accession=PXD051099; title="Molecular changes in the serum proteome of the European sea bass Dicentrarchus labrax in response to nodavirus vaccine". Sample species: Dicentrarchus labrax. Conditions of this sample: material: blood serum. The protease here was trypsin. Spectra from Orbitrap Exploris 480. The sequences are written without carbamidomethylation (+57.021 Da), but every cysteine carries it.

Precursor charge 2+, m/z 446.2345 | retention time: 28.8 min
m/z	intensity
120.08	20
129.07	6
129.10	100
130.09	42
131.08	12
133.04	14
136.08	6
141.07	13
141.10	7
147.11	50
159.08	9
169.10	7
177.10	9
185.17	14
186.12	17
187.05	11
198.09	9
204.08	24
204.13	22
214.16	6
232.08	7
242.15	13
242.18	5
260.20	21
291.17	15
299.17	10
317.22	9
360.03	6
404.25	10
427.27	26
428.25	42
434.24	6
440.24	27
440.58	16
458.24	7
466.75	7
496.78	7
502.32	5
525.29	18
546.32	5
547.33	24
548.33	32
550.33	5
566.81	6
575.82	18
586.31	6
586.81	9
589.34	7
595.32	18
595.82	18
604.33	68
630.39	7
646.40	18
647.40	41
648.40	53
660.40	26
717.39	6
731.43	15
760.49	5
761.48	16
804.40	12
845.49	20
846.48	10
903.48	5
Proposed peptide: CAGTLELK
Probability correct: 98%
Chemical formula: C37H66N10O13S | Calculated mass: 890.4532 Da | Precursor error: +1.4 ppm | Explained intensity: 28% | Backbone bonds with an ion: 5 of 7 | Precursor neutral mass: 890.454 Da | Order taken from the database: G3-T4, L5-E6
Peaks accounted for: y1-18 = 129.10, y1-17 = 130.09, a1 = 133.04, y1 = 147.11, a2 = 204.08, b2 = 232.08, y2-18 = 242.18, y2 = 260.20, y4 = 502.32, y6 = 660.40, y7 = 731.43